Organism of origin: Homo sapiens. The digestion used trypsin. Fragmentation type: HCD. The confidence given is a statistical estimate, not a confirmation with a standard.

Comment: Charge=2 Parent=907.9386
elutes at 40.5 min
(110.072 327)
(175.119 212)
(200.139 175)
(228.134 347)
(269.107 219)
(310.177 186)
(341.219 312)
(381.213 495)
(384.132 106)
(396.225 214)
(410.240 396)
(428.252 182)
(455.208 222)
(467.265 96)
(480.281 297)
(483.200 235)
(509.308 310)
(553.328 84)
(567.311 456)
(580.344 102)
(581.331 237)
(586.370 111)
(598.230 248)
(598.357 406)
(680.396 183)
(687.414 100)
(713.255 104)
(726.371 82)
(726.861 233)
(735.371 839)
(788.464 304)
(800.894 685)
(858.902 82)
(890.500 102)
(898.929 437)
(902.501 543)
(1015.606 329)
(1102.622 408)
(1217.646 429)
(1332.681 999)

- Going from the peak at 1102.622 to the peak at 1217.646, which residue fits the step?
  Observed difference: 115.024. Matching residue: aspartate (D). Residue mass: 115.027.

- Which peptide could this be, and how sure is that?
  VDMHDDSLNTTANLIR
P(correct): 0.99
Other possibilities: none in contention

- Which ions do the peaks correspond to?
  [(1332.68, "y12"), (735.37, "y13++"), (800.89, "y14++"), (902.50, "y8"), (898.93, "prec-H2O++"), (1217.65, "y11"), (1102.62, "y10"), (228.13, "int. LN"), (1015.61, "y9"), (110.07, "Imm-H"), (341.22, "int. NLI"), (788.46, "y7"), (598.23, "b5"), (483.20, "b4"), (726.86, "y13-NH3++"), (455.21, "a4"), (269.11, "int. MH"), (175.12, "y1"), (200.14, "int. LN-CO"), (586.37, "y5"), (384.13, "int. DMH"), (713.26, "b6"), (687.41, "y6"), (726.37, "y13-H2O++")]

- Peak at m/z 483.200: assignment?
  Identity of m/z 483.200: b4 - the first 4 residues (VDMH), charge 1+.

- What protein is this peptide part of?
  RNA-binding protein 48 (RBM48, Q5RL73), residues 319 to 334.

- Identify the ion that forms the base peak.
  Peak at m/z 1332.681, assigned y12: the last 12 residues (DDSLNTTANLIR), charge 1+.